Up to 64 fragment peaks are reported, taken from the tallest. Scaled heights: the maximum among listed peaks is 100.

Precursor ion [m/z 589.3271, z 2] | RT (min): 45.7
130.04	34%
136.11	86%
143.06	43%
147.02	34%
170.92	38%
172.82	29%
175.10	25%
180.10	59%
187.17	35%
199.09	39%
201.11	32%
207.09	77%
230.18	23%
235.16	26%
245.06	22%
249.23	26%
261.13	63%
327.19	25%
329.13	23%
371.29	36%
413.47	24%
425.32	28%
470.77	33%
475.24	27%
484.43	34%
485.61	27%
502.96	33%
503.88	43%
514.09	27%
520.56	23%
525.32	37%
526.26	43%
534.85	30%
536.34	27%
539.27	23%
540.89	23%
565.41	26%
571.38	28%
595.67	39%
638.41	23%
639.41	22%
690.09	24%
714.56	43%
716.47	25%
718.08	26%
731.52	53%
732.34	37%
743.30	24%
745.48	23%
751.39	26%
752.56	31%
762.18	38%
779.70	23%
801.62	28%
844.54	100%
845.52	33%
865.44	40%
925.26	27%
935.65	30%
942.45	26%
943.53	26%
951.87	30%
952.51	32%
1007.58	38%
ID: GLYLENVEIK
How sure: high
Close rivals: none in contention
Calculated mass: 1176.6390 Da
Bonds covered: 4 of 9
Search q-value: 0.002
Neutral mass: 1176.640 Da
Stretches of unproven order: G1-L2, E5-I9
Fragment ions:
130.04	34% (?)
136.11	86% (imm(Y))
143.06	43% (a2)
147.02	34% (y1)
170.92	38% (b2)
172.82	29% (?)
175.10	25% (?)
180.10	59% (?)
187.17	35% (?)
199.09	39% (?)
201.11	32% (?)
207.09	77% (?)
230.18	23% (?)
235.16	26% (?)
245.06	22% (?)
249.23	26% (?)
261.13	63% (?)
327.19	25% (?)
329.13	23% (?)
371.29	36% (?)
413.47	24% (?)
425.32	28% (?)
470.77	33% (?)
475.24	27% (?)
484.43	34% (?)
485.61	27% (?)
502.96	33% (?)
503.88	43% (?)
514.09	27% (?)
520.56	23% (?)
525.32	37% (?)
526.26	43% (?)
534.85	30% (?)
536.34	27% (?)
539.27	23% (?)
540.89	23% (?)
565.41	26% (?)
571.38	28% (?)
595.67	39% (?)
638.41	23% (?)
639.41	22% (?)
690.09	24% (?)
714.56	43% (?)
716.47	25% (?)
718.08	26% (?)
731.52	53% (y6)
732.34	37% (?)
743.30	24% (?)
745.48	23% (?)
751.39	26% (?)
752.56	31% (?)
762.18	38% (?)
779.70	23% (?)
801.62	28% (?)
844.54	100% (y7)
845.52	33% (y7 iso1)
865.44	40% (?)
925.26	27% (?)
935.65	30% (?)
942.45	26% (?)
943.53	26% (?)
951.87	30% (?)
952.51	32% (?)
1007.58	38% (y8)

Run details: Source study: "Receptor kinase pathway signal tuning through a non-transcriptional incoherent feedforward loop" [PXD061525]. Taxon: Arabidopsis thaliana. The study asks how CLE45 peptide signalling through the receptor kinase BAM3 regulates its downstream effector MAKR5 in Arabidopsis vascular development. MAKR5-GFP was immunoprecipitated from wild-type or bam3-2 backgrounds after mock or CLE45 treatment in three experiments (roots, seedlings, VISUAL-assay cotyledons). Interactors and MAKR5 phosphorylation were analysed by LC-MS/MS. Recorded for this sample: treatment: CLE45 peptide; material: roots; dose: 20 nM; time: 3 h treatment; extract: anti-GFP immunoprecipitate, gel lane 15-250 kDa. The digestion used trypsin. MS instrument: Orbitrap Fusion. Fragment masses are of low resolution, good to about 0.5 m/z.